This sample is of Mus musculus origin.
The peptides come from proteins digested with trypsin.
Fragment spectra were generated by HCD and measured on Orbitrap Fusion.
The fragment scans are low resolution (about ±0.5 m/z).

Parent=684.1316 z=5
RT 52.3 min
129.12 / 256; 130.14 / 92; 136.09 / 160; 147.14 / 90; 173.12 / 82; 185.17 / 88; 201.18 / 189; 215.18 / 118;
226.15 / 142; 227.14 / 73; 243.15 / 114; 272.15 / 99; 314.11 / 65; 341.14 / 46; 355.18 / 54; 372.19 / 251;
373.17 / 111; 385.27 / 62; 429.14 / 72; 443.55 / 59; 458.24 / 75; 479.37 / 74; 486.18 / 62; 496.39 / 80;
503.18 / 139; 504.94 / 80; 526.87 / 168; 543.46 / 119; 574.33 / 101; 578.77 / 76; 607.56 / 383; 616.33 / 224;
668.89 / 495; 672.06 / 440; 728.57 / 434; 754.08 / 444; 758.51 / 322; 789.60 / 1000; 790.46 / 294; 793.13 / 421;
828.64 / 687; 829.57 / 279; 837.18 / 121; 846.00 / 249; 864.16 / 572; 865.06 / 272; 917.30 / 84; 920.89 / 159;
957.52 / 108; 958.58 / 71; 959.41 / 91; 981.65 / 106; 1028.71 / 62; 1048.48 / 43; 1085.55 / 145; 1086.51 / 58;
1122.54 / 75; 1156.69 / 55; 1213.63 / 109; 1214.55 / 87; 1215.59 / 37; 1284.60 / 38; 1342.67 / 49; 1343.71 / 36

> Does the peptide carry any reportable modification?
Negative.

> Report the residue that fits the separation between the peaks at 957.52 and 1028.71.
Delta = 71.19; match: alanine (A) (residue mass 71.04).

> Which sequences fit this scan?
#1 NKSEDSTKDDTDLGALAAEIEGAGAAKEQEPQK [confident, 99%]

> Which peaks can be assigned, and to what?
129.12 [y(1)-18], 147.14 [y(1)], 215.18 [a(2)], 226.15 [b(2)-17], 243.15 [b(2)], 355.18 [y(3)-17], 372.19 [y(3)], 479.37 [y(8)^2], 503.18 [b(9)^2], 543.46 [y(10)^2], 574.33 [b(5)], 578.77 [y(11)^2], 607.56 [y(12)^2], 668.89 [b(12)^2], 672.06 [y(13)^2], 728.57 [y(14)^2], 754.08 [b(14)^2], 758.51 [y(6)], 789.60 [b(15)^2], 793.13 [y(15)^2], 828.64 [y(16)^2], 846.00 [b(16)^2], 864.16 [y(17)^2], 917.30 [b(18)^2], 920.89 [y(18)^2], 957.52 [y(8)], 958.58 [y(8)+i], 981.65 [b(19)^2], 1028.71 [y(9)], 1048.48 [b(31)^3], 1085.55 [y(10)], 1086.51 [y(10)+i], 1156.69 [y(11)], 1213.63 [y(12)], 1214.55 [y(12)+i], 1342.67 [y(13)], 1343.71 [y(13)+i]

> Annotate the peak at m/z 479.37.
Assignment for m/z 479.37: y(8)^2, i.e. the last 8 residues (AKEQEPQK), charge 2+.

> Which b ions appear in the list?
b2, b5, b9, b12, b14, b15, b16, b18, b19 and b31.